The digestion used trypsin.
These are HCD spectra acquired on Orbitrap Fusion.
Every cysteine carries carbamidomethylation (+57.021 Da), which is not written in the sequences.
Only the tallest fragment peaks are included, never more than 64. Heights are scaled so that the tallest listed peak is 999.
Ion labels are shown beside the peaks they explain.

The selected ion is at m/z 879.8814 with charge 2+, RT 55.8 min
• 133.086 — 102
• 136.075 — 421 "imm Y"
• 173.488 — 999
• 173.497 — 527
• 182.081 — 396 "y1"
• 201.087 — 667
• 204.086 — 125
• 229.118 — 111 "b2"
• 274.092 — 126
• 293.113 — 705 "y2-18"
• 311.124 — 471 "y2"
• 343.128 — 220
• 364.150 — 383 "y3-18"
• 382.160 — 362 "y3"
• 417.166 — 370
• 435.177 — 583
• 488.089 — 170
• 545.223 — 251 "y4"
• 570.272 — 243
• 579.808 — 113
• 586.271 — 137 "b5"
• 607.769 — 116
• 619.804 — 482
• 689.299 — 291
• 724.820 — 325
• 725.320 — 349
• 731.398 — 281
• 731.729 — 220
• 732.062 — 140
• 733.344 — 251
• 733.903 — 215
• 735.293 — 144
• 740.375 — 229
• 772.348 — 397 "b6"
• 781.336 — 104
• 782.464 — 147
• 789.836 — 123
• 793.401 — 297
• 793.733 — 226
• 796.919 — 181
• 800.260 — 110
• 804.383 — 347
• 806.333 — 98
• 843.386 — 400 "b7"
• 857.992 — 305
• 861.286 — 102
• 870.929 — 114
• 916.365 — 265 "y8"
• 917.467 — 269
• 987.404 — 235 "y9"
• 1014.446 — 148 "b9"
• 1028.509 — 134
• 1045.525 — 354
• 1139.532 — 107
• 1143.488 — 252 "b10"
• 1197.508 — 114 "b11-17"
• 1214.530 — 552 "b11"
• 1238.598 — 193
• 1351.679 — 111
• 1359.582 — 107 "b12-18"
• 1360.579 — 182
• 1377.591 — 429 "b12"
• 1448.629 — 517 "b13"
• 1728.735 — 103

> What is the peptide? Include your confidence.
VELEDWAGNEAYAEY 0.99

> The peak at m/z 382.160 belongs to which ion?
m/z 382.160 represents y3, namely the last 3 residues (AEY), charge 1+.

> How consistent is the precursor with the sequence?
The m/z calculates to 879.8783, so the error is +3.5 ppm.

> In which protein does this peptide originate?
Fibrinogen alpha chain (FGA, P02671), residues 726 to 740.